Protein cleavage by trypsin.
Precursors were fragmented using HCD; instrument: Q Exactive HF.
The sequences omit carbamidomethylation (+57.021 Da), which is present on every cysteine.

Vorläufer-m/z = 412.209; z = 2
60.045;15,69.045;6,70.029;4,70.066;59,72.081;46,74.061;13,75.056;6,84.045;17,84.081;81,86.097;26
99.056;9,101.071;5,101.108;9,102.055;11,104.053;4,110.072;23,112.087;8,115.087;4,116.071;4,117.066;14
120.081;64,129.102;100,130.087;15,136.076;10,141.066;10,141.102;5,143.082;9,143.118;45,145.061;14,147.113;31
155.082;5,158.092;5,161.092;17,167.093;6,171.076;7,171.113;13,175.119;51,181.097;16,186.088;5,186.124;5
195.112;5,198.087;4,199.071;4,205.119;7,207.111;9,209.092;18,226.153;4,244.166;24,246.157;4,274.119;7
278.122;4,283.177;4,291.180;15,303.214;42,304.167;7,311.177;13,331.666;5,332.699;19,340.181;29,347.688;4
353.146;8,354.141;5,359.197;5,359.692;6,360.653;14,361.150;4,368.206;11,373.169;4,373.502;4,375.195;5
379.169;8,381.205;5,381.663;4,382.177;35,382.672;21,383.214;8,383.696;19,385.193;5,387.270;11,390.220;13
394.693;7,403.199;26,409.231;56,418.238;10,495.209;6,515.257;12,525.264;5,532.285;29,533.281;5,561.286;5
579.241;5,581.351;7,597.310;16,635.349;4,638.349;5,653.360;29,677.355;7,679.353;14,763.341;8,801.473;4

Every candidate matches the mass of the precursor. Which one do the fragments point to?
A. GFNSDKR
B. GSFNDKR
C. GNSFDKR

Candidate B. b and y ions matched: 4 for A, 8 for B and 4 for C.

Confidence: near certain, 99%
Peak labels: 175.12 y1, 303.21 y2, 418.24 y3, 532.29 y4, 679.35 y5, 340.18 y5²⁺, 383.70 y6²⁺, 145.06 b2, 158.09 y1-NH3, 515.26 y4-NH3, 331.67 y5-NH3²⁺, 274.12 b3-H2O, 117.07 a2, 403.20 p-H2O²⁺, 60.05 immonium S, 84.08 immonium K-NH3, 101.11 immonium K, 112.09 immonium R-NH3, 120.08 immonium F